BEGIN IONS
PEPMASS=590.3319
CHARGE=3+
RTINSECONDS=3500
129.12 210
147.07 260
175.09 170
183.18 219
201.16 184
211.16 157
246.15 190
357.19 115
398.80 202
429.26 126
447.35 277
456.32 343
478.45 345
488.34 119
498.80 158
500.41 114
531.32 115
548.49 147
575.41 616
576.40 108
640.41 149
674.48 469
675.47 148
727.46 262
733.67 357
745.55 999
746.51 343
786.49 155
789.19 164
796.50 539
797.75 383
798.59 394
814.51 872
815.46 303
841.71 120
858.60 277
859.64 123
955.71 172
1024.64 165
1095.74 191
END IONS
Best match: SSEARPVSPLAVSLEVK
Chance of being right: 99%
Competing matches: none found
Mods: none
Elemental formula: C77H133N21O26
Mass error: +0.5 ppm
Matched intensity: 85%
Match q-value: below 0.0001
Taxon: Toxoplasma gondii
Residues the ladder does not order: A4-R5, P6-V7, L14-E15, V16-K17
Ion assignments: 129.12 y1-H2O, 147.07 y1 or a2, 175.09 b2, 246.15 y2, 357.19 b4-H2O or y3-H2O, 398.80 b8-H2O++, 447.35 b9-H2O++, 456.32 b9++, 478.45 y9++, 488.34 y4, 531.32 b5, 548.49 b11++, 575.41 y5, 576.40 y5 isotope, 674.48 y6, 675.47 y6 isotope, 727.46 b7, 733.67 y14++, 745.55 y7, 746.51 y7 isotope, 789.19 y15-H2O++, 796.50 b8-H2O, 797.75 y15++, 814.51 b8, 815.46 b8 isotope, 841.71 y16++, 858.60 y8, 859.64 y8 isotope, 955.71 y9, 1024.64 b10, 1095.74 b11

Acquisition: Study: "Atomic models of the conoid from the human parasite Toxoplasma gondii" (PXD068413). The sample was taken from Toxoplasma gondii. Protease used: trypsin. The peptides were measured on Orbitrap Eclipse. MS2 resolution: low (0.5 m/z tolerance).